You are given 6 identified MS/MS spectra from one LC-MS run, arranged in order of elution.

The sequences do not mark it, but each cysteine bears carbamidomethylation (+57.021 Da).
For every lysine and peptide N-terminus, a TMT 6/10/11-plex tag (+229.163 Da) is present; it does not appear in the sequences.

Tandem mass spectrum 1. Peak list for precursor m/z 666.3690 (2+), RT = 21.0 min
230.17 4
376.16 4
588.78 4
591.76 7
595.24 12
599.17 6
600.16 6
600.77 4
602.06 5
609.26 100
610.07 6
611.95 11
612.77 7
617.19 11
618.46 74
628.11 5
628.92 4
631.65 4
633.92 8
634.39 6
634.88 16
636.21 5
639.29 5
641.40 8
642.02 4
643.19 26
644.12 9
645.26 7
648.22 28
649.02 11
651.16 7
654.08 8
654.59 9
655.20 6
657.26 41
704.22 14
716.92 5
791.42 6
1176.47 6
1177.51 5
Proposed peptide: SHSSPGSSK - 0.90
Formula: C50[13C]8H96N14[15N]2O19
Monoisotopic mass: 1330.7247 Da
Bond coverage: 3 of 8
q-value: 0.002
Identified fragments: parent-H2O²⁺ 657.26, y5 704.22, y6 791.42, y1 376.16

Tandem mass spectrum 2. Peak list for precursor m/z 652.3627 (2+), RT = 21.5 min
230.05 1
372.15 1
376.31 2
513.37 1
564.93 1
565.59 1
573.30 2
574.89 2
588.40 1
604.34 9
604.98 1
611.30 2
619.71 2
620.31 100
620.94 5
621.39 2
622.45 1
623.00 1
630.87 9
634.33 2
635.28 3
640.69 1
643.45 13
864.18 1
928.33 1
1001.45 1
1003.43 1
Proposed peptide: AAGGSAM[Oxidation]HK - 0.90
Formula: C49[13C]8H96N14[15N]2O16S
Monoisotopic mass: 1302.7120 Da
Bond coverage: 1 of 8
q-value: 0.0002
Identified fragments: parent-H2O²⁺ 643.45, b5 573.30

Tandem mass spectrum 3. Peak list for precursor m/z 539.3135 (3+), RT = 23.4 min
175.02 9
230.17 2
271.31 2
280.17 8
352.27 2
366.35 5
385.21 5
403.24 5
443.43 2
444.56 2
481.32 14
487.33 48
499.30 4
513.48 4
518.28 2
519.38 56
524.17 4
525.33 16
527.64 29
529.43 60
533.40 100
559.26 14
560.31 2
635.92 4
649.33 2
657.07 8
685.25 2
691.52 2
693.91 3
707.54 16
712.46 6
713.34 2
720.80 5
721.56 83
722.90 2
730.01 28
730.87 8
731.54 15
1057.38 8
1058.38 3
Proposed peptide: SGKPGGDVRER - 0.99
Formula: C62[13C]8H120N20[15N]2O21
Monoisotopic mass: 1614.9207 Da
Bond coverage: 4 of 10
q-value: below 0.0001
Identified fragments: parent-H2O³⁺ 533.40, b10²⁺ 721.56, b7²⁺ 529.43, b3 731.54, b10³⁺ 481.32, y4 559.26, y1 175.02, y4²⁺ 280.17, b9²⁺ 657.07, b7 1057.38, b10-H2O²⁺ 712.46, b7 isotope 1058.38, y4 isotope 560.31

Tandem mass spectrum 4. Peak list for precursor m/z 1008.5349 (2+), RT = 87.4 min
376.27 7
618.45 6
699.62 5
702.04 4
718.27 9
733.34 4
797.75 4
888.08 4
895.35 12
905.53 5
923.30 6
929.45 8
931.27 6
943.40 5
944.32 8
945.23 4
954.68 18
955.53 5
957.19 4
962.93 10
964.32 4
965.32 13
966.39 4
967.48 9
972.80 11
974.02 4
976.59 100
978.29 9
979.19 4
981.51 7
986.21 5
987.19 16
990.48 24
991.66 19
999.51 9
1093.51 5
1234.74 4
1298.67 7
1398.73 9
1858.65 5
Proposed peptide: CYQLEFGRDLEK - 0.90
Formula: C84[13C]8H144N20[15N]2O26S
Monoisotopic mass: 2015.0552 Da
Bond coverage: 4 of 11
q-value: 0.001
Identified fragments: a5 895.35, b9 1398.73, parent-H2O²⁺ 999.51, y6-NH3 929.45, y1 376.27, y3 618.45, b5 923.30, b5-H2O 905.53, y7 1093.51, y4 733.34

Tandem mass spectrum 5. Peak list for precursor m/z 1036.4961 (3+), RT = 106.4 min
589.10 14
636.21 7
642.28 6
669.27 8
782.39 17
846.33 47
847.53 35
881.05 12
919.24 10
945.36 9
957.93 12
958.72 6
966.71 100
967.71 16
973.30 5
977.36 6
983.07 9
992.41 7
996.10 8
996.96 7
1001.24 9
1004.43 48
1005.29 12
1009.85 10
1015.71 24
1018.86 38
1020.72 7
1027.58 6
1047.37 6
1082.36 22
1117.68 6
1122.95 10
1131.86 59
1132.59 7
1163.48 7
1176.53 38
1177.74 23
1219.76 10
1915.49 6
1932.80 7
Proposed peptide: YYLIHQEPPENFQCNVPLGMESGR - 0.90
Formula: C135[13C]4H208N35[15N]O41S2
Monoisotopic mass: 3106.4844 Da
Bond coverage: 8 of 23
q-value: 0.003
Identified fragments: y17²⁺ 966.71, b16²⁺ 1131.86, y8 846.33, b7 1176.53, b15²⁺ 1082.36, b4 782.39, b7²⁺ 589.10, b12²⁺ 881.05, y17-NH3²⁺ or y17-H2O²⁺ 957.93, y21²⁺ 1219.76, b16-NH3²⁺ or b16-H2O²⁺ 1122.95, y9 945.36, b3 669.27, y20²⁺ 1163.48, y6 636.21, b6 1047.37

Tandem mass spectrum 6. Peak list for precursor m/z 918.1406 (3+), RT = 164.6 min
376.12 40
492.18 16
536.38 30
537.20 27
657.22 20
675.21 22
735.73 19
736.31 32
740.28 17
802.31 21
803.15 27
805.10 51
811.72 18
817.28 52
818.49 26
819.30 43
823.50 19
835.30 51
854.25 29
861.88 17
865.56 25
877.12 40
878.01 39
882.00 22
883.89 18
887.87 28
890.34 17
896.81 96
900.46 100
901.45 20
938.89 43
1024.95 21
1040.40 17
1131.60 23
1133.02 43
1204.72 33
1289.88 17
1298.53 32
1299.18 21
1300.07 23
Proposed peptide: DFNVGDYIEAVLDRNLAENISR - 0.90
Formula: C117[13C]4H191N32[15N]O40
Monoisotopic mass: 2751.4031 Da
Bond coverage: 9 of 21
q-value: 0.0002
Identified fragments: y16²⁺ 938.89, b18²⁺ 1133.02, y21²⁺ 1204.72, y13²⁺ 736.31, y18²⁺ 1024.95, y7 802.31, b7 1040.40, b21²⁺ 1289.88, b2 492.18

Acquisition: Organism of origin: Mus musculus. Hippocampus lysis, trypsin digestion, TMT 10-plex labelling, pooling, C18 cleanup, sequential TiO2/Fe-NTA phosphoenrichment (flow-through for total proteome), high-pH reversed-phase fractionation; DDA on Orbitrap Eclipse with HCD MS2 or SPS MS3. Enzymatic digestion was performed using trypsin. Fragmentation was carried out by CID, with Orbitrap Eclipse as the instrument. Fragment tolerance: 0.5 m/z.